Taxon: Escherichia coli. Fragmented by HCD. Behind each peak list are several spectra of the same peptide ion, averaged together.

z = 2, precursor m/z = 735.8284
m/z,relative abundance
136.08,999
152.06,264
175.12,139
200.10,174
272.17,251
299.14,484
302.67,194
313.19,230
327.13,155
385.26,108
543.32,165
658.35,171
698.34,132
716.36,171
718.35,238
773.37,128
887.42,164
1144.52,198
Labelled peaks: 175.12 y1 +R, 272.17 y2 +P, 385.26 y3 +L, 543.32 y5 +SA, 658.35 y6 +D, 773.37 y7 +D, 887.42 y8 +N, 1144.52 y10 +EQ, 327.13 b2 +YY, 299.14 a2, 136.08 Imm-Y
Best match: YYEQNDDSALPR 99%
Cleavages seen: 8 of 11; Order not shown by the fragments: E3-Q4, S8-A9